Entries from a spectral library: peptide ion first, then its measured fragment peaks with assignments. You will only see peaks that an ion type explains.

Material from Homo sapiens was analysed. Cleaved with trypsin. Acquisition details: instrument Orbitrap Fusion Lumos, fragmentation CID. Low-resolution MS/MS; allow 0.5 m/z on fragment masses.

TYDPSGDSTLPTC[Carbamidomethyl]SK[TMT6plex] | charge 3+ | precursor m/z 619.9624
* 237.07 -> 4 a(2)
* 265.09 -> 2 b(2)
* 376.23 -> 8 y(1)
* 380.13 -> 8 b(3)
* 381.17 -> 2 b(3) 13C
* 411.31 -> 100 y(5) 2+
* 463.28 -> 7 y(2)
* 467.92 -> 11 y(6) 2+
* 518.33 -> 4 y(7) 2+
* 561.88 -> 43 y(8) 2+
* 698.38 -> 10 b(13) 2+
* 724.38 -> 2 y(4)
* 731.02 -> 10 y(12)-H2O 2+
* 736.25 -> 18 b(7)
* 737.12 -> 5 b(7) 13C
* 739.91 -> 12 y(12) 2+
* 788.51 -> 11 y(13)-H2O 2+
* 821.43 -> 7 y(5)
* 822.40 -> 2 y(5) 13C
* 924.30 -> 4 b(9)
* 1019.39 -> 6 b(10)-H2O
* 1037.47 -> 30 b(10)
* 1038.47 -> 12 b(10) 13C
ID confidence: 0.99